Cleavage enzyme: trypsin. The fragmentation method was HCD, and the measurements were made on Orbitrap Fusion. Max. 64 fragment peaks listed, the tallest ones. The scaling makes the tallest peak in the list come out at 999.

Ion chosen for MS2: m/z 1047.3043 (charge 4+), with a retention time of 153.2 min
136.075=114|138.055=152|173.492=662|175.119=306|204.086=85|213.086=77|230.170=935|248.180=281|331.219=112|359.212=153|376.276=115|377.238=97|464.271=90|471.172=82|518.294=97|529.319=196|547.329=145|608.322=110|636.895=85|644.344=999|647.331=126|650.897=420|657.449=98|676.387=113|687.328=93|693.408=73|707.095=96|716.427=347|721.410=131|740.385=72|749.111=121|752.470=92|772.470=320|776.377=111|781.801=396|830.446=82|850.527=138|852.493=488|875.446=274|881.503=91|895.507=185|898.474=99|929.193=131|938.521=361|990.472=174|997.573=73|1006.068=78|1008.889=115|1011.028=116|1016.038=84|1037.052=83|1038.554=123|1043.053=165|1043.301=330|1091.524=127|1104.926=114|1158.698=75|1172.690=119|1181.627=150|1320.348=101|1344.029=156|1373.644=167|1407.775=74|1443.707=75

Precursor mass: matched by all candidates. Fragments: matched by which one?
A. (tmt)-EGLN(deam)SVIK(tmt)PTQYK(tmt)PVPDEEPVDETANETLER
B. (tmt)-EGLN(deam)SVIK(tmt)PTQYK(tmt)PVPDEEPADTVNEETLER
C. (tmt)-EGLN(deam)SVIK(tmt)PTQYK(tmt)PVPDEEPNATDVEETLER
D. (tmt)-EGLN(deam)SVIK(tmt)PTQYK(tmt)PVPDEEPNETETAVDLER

The answer is C.

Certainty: 0.99
Interpreted peaks: 175.119 -> y(1) +R, 518.294 -> y(4) +TLE, 647.331 -> y(5) +E, 776.377 -> y(6) +E, 875.446 -> y(7) +V, 990.472 -> y(8) +D, 1091.524 -> y(9) +T, 1373.644 -> y(12) +PNA, 687.328 -> y(12)++, 1443.707 -> y(23)++, 1181.627 -> y(27)+++, 359.212 -> b(1) +(tmt)-E, 529.319 -> b(3) +GL, 644.344 -> b(4) +N(deam), 830.446 -> b(6) +SV, 650.897 -> b(8)++ +IK(tmt), 895.507 -> b(12)++, 716.427 -> b(13)+++ +K(tmt), 781.801 -> b(15)+++ +PV, 852.493 -> b(17)+++ +PD, 938.521 -> b(19)+++ +EE, 1008.889 -> b(21)+++ +PN, 331.219 -> a(1), 1043.053 -> parent-NH3++++, 213.086 -> int. PD, 471.172 -> int. PDEE, 657.449 -> int. SVIK(tmt), 136.075 -> imm. Y, 230.170 -> whole tag, 1043.301 -> parent-NH3++++ isotope